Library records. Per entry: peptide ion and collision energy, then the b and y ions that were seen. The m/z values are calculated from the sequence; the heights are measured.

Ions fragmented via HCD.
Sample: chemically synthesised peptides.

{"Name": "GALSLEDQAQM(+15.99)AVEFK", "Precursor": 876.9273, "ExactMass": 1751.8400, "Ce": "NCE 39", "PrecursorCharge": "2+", "mz": [129.066, 147.113, 242.150, 294.181, 329.182, 423.224, 522.292, 593.329, 740.365, 868.423, 939.460, 1067.519, 1182.546], "intensity": [215, 508, 439, 1000, 435, 356, 380, 521, 152, 88, 160, 96, 158], "ann": ["b2", "y1", "b3", "y2", "b4", "y3", "y4", "y5", "y6", "y7", "y8", "y9", "y10"]}

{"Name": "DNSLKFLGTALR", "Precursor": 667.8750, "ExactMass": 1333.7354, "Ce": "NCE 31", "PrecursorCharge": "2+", "mz": [175.119, 230.077, 288.203, 317.109, 359.240, 430.193, 453.282, 460.288, 509.824, 517.309, 553.340, 558.288, 610.362, 630.393, 705.357, 777.462, 818.441, 875.462, 905.557, 1018.641, 1047.547, 1105.673, 1160.631], "intensity": [144, 221, 18, 385, 39, 72, 160, 56, 68, 463, 124, 27, 284, 460, 109, 1000, 61, 5, 492, 90, 10, 44, 12], "ann": ["y1", "b2", "y2", "b3", "y3", "b4", "y8^2", "y4", "y9^2", "y5", "y10^2", "b5", "y11^2", "y6", "b6", "y7", "b7", "b8", "y8", "y9", "b10", "y10", "b11"]}

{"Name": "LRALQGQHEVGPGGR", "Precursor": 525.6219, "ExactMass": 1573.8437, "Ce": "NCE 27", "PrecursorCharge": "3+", "mz": [175.119, 270.192, 320.200, 386.215, 404.707, 443.236, 452.759, 454.314, 497.247, 517.281, 542.305, 561.276, 566.815, 582.372, 595.325, 617.818, 639.394, 653.337, 671.347, 672.363, 700.873, 767.452, 808.406], "intensity": [12, 13, 13, 115, 296, 438, 309, 19, 52, 1000, 585, 12, 360, 53, 164, 12, 34, 95, 348, 111, 34, 310, 94], "ann": ["y1", "b2", "b6^2", "y4", "y8^2", "y5", "b8^2", "b4", "y10^2", "b9^2", "y6", "y11^2", "b10^2", "b5", "b11^2", "y12^2", "b6", "y13^2", "y7", "b13^2", "b14^2", "b7", "y8"]}

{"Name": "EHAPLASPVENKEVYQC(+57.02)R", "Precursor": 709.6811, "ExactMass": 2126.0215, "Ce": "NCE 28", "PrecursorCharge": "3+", "mz": [175.119, 267.109, 335.150, 338.146, 402.206, 463.208, 491.742, 548.283, 548.764, 613.285, 619.320, 626.271, 701.852, 706.352, 711.346, 725.340, 751.386, 754.862, 790.380, 846.922, 854.383, 895.449, 902.473, 930.967, 982.477, 1031.516, 1096.520, 1145.559, 1225.563, 1421.684, 1508.716, 1579.753], "intensity": [11, 381, 15, 429, 3, 27, 22, 11, 34, 21, 20, 73, 14, 32, 101, 64, 8, 94, 97, 40, 117, 1000, 16, 435, 20, 14, 37, 8, 21, 45, 13, 5], "ann": ["y1", "b2", "y2", "b3", "b8^2", "y3", "y7^2", "b5", "y8^2", "y9^2", "b6", "y4", "b13^2", "b7", "y11^2", "y5", "b14^2", "y12^2", "y13^2", "y14^2", "y6", "y15^2", "b9", "y16^2", "y7", "b10", "y8", "b11", "y9", "y11", "y12", "y13"]}

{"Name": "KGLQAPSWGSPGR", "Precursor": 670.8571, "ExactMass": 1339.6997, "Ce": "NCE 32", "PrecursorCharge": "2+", "mz": [175.119, 186.124, 232.140, 299.208, 329.193, 416.225, 422.209, 427.266, 457.728, 473.247, 498.303, 595.356, 659.326, 682.388, 746.358, 843.411, 868.468, 914.448, 925.489, 1012.521, 1042.506, 1155.591, 1166.595, 1212.612], "intensity": [37, 30, 15, 74, 85, 28, 37, 24, 14, 90, 153, 10, 57, 11, 62, 1000, 12, 393, 11, 38, 181, 54, 6, 227], "ann": ["y1", "b2", "y2", "b3", "y3", "y4", "y8^2", "b4", "y9^2", "y5", "b5", "b6", "y6", "b7", "y7", "y8", "b8", "y9", "b9", "b10", "y10", "y11", "b12", "y12"]}

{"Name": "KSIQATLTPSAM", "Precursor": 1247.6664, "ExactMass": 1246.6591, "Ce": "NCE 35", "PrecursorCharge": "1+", "mz": [216.134, 308.127, 329.218, 405.180, 457.277, 506.228, 528.314, 629.362, 742.446, 843.493], "intensity": [110, 71, 221, 1000, 286, 252, 572, 639, 694, 858], "ann": ["b2", "y3", "b3", "y4", "b4", "y5", "b5", "b6", "b7", "b8"]}

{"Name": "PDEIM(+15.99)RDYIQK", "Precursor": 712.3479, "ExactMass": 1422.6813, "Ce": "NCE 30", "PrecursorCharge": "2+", "mz": [147.113, 213.087, 275.171, 342.130, 388.255, 437.192, 455.214, 518.724, 541.787, 551.319, 575.266, 606.308, 639.295, 663.822, 822.447, 873.377, 969.482, 1036.440, 1082.566, 1149.525, 1277.583, 1326.636], "intensity": [510, 258, 582, 356, 142, 211, 57, 447, 34, 353, 219, 621, 362, 188, 52, 342, 113, 429, 36, 1000, 302, 94], "ann": ["y1", "b2", "y2", "b3", "y3", "b7^2", "b4", "b8^2", "y8^2", "y4", "b9^2", "y9^2", "b10^2", "y10^2", "y6", "b7", "y7", "b8", "y8", "b9", "b10", "y10"]}

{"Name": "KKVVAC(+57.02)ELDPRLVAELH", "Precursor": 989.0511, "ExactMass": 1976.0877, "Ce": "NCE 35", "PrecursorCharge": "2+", "mz": [156.077, 257.197, 269.161, 356.266, 398.203, 455.334, 469.241, 526.371, 686.402, 761.888, 811.422, 815.444, 854.974, 860.956, 911.516, 925.004, 928.528, 934.547, 1043.555, 1049.574, 1162.658, 1291.700, 1451.731, 1522.768], "intensity": [265, 78, 50, 119, 13, 66, 26, 56, 25, 8, 10, 22, 28, 24, 29, 14, 18, 1000, 181, 8, 14, 10, 24, 18], "ann": ["y1", "b2", "y2", "b3", "y3", "b4", "y4", "b5", "b6", "y13^2", "y14^2", "b7", "b15^2", "y15^2", "b16^2", "y16^2", "b8", "y8", "b9", "y9", "y10", "y11", "y12", "y13"]}

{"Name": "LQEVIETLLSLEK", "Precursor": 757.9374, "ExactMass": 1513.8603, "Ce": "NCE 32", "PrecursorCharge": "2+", "mz": [147.113, 242.150, 276.155, 371.193, 389.239, 470.261, 476.271, 583.345, 589.356, 701.395, 702.440, 712.388, 803.487, 813.435, 926.519, 932.530, 1045.614, 1144.682, 1273.725, 1401.784], "intensity": [55, 1000, 75, 683, 87, 198, 371, 24, 220, 9, 138, 10, 304, 18, 14, 519, 724, 349, 729, 10], "ann": ["y1", "b2", "y2", "b3", "y3", "b4", "y4", "b5", "y5", "y12^2", "y6", "b6", "y7", "b7", "b8", "y8", "y9", "y10", "y11", "y12"]}

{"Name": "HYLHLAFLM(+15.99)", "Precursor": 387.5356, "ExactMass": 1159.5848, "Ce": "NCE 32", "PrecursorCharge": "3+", "mz": [166.053, 276.140, 279.137, 301.130, 332.682, 368.200, 414.214, 441.735, 551.273, 664.357, 735.394, 882.462], "intensity": [484, 719, 44, 597, 829, 783, 554, 98, 1000, 89, 197, 56], "ann": ["y1", "b4^2", "y2", "b2", "b5^2", "b6^2", "b3", "b7^2", "b4", "b5", "b6", "b7"]}

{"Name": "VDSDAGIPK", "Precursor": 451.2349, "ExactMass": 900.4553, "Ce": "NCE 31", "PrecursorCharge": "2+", "mz": [147.113, 215.103, 244.166, 302.135, 357.250, 414.271, 417.162, 485.308, 488.199, 545.220, 600.335, 687.367, 802.394], "intensity": [71, 256, 1000, 12, 20, 48, 6, 135, 7, 12, 39, 262, 307], "ann": ["y1", "b2", "y2", "b3", "y3", "y4", "b4", "y5", "b5", "b6", "y6", "y7", "y8"]}

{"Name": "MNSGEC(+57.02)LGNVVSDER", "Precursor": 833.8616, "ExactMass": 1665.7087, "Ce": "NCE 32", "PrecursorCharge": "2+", "mz": [175.119, 246.091, 304.162, 333.123, 390.144, 419.188, 506.221, 519.187, 574.772, 605.289, 679.217, 704.357, 711.320, 768.341, 792.302, 818.400, 849.323, 875.422, 963.366, 988.506, 1062.434, 1148.536, 1161.503, 1277.579, 1334.600, 1421.633, 1535.675], "intensity": [146, 277, 675, 91, 28, 80, 445, 50, 19, 403, 28, 178, 11, 10, 17, 155, 10, 1000, 18, 374, 33, 481, 9, 107, 225, 230, 21], "ann": ["y1", "b2", "y2", "b3", "b4", "y3", "y4", "b5", "y10^2", "y5", "b6", "y6", "y13^2", "y14^2", "b7", "y7", "b8", "y8", "b9", "y9", "b10", "y10", "b11", "y11", "y12", "y13", "y14"]}

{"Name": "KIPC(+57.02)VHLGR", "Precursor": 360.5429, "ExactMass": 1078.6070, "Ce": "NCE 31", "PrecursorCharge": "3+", "mz": [175.119, 232.140, 241.645, 242.186, 291.180, 339.239, 345.224, 368.202, 371.195, 419.721, 476.263, 482.283, 499.270, 581.352, 741.382, 838.435], "intensity": [175, 270, 203, 60, 55, 8, 495, 3, 342, 1000, 16, 972, 9, 912, 970, 75], "ann": ["y1", "y2", "y4^2", "b2", "y5^2", "b3", "y3", "b6^2", "y6^2", "y7^2", "y8^2", "y4", "b4", "y5", "y6", "y7"]}

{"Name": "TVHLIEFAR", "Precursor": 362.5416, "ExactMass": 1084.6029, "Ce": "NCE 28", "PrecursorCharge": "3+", "mz": [175.119, 197.116, 201.123, 226.137, 246.156, 338.182, 393.224, 443.251, 451.266, 492.785, 522.267, 564.350, 635.351, 693.393, 748.435], "intensity": [332, 79, 24, 17, 426, 678, 1000, 204, 500, 81, 769, 156, 213, 74, 252], "ann": ["y1", "y3^2", "b2", "b4^2", "y2", "b3", "y3", "y7^2", "b4", "y8^2", "y4", "b5", "y5", "b6", "y6"]}